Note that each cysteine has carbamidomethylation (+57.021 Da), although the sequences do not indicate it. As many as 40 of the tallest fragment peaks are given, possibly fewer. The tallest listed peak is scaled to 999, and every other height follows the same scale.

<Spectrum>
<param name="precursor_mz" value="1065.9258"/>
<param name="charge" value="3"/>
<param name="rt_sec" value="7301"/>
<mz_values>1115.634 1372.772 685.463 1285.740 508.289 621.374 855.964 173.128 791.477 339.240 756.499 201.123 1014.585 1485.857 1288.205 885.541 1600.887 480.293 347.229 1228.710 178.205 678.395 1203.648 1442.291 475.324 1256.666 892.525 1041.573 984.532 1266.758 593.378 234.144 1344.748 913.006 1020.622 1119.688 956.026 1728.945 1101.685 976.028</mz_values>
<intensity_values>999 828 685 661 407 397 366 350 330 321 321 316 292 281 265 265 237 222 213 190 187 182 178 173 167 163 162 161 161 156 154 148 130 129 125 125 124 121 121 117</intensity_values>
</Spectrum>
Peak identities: {"234.144": "y2 +SK", "347.229": "y3 +L", "475.324": "y4 +K", "685.463": "y6 +PL", "756.499": "y7 +A", "885.541": "y8 +E", "1014.585": "y9 +E", "1115.634": "y10 +T", "1228.710": "y11 +I", "1285.740": "y12 +G", "1372.772": "y13 +S", "1485.857": "y14 +L", "1600.887": "y15 +D", "1728.945": "y17 +GA", "1288.205": "y25^2", "1344.748": "y26^2 +L", "201.123": "b2 +TV", "508.289": "b5 +LGH", "621.374": "b6 +L", "678.395": "b7 +G", "791.477": "b8 +I", "892.525": "b9 +T", "1020.622": "b10 +K", "1119.688": "b11 +V", "1266.758": "b12 +F", "855.964": "b17^2", "956.026": "b19^2 +LS", "984.532": "b20^2 +G", "1101.685": "b11-18", "976.028": "b20-17^2", "173.128": "a2", "480.293": "a5", "593.378": "a6", "339.240": "internal-PLK"}
First choice: TVLGHLGITKVFSNGADLSGITEEAPLKLSK, probability 99%
Mods: none
Monoisotopic mass: 3194.7551 Da
Precursor error: +0.2 ppm
Intensity explained: 91%
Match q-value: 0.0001

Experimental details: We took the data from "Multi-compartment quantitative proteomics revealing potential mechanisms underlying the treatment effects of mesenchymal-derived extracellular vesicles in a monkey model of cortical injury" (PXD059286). Organism of origin: Macaca mulatta. High Select depletion of abundant plasma proteins, detergent-cocktail extraction, precipitation and on-pellet trypsin digestion (SEPOD); nano-LC on 65 cm CSH C18 column, 180 min gradient, Orbitrap Fusion Lumos DDA, 240k MS1, HCD MS2 in Orbitrap. Recorded for this sample: material: depleted plasma; health: cortical injury of primary motor cortex; time: 14 days after injury (before second infusion). The protease here was trypsin. The fragmentation method was HCD, and the measurements were made on Orbitrap Fusion Lumos.